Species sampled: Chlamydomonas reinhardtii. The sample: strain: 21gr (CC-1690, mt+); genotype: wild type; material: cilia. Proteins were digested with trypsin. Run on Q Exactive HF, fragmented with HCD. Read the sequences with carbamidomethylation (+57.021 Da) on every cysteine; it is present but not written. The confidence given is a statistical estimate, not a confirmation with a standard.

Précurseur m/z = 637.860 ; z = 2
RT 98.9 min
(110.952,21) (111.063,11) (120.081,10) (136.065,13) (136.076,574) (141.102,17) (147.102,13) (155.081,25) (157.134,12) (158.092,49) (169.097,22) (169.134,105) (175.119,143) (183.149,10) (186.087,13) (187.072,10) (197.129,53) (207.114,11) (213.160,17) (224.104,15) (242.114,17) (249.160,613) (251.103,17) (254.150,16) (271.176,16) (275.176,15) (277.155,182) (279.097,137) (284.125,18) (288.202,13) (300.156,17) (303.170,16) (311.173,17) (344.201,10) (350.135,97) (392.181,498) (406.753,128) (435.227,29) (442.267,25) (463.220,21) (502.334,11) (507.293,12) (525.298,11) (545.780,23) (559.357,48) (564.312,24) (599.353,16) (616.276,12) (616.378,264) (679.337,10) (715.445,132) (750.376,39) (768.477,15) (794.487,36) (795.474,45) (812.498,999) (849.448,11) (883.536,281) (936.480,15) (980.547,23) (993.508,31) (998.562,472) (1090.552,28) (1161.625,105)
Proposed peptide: IYDAPVGGTLLR (high, 99%)
Mods: none
Calculated monoisotopic mass: 1273.7030 Da
Share of listed intensity explained: 92%
Backbone bonds with an ion: 10 of 11
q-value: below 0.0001
Order not fixed by the main ion series: T9-L10
Fragment matches:
- y8, 812.50
- a2, 249.16
- Y immonium, 136.08
- b3, 392.18
- y10, 998.56
- y9, 883.54
- y6, 616.38
- b2, 277.16
- y1, 175.12
- internal YD, 279.10
- y7, 715.45
- y8^2, 406.75
- internal PV-CO, 169.13
- y11, 1161.63
- internal YDA, 350.14
- internal PV, 197.13
- y1-NH3, 158.09
- y5, 559.36
- y8-NH3, 795.47
- y8-H2O, 794.49
- a4, 435.23
- y9^2, 442.27
- y10-H2O, 980.55
- internal AP, 169.10
- b4, 463.22
- internal DAP, 284.13
- internal PVGG, 311.17
- internal YD-CO, 251.10
- internal AP-CO, 141.10
- y6-NH3, 599.35
- internal PVG, 254.15
- y2-NH3, 271.18
- y2, 288.20
- y4, 502.33
- internal DA, 187.07
Looks chimeric with: NAPGSVADFLER (2+, m/z 638.32): b2 186.09, y4 564.31, y5 679.34, y6 750.38, y7 849.45, y8 936.48, y10 1090.55